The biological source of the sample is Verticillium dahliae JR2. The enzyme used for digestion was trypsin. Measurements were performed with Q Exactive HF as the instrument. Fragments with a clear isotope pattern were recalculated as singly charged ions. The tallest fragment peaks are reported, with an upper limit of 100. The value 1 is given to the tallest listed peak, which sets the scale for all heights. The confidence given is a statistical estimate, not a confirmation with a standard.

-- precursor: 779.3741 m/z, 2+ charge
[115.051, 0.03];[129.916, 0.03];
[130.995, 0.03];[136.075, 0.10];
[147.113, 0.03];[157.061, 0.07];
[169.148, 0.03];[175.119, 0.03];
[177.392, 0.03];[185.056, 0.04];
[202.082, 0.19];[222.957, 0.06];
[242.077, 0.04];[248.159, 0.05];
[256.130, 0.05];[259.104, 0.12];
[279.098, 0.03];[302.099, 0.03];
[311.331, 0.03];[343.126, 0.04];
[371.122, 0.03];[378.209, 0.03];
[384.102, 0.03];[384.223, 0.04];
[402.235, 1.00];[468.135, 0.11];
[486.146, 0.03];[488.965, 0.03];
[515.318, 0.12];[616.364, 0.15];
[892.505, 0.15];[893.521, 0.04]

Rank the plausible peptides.
SNGEDYLYTLPGTK
Conf.: near certain
Runners-up: none in contention

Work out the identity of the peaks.
136.08 (immonium Y), 147.11 (y1), 185.06 (b2-NH3), 202.08 (b2), 242.08 (b3-NH3), 248.16 (y2), 256.13 (internal PGT), 259.10 (b3), 279.10 (internal DY), 302.10 (internal GED), 371.12 (b4-NH3), 384.22 (y4-H2O), 402.24 (y4), 486.15 (b5-NH3), 515.32 (y5), 616.36 (y6), 892.51 (y8)

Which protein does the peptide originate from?
Crh-like protein (BJF96_g2977, A0A2J8CNU3), residues 48 to 61; it is shared, with other genes numbering 1.

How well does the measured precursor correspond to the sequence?
The theoretical value, m/z 779.3752, yields a relative error of -1.4 ppm.

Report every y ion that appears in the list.
y1, y2, y4, y5, y6 and y8.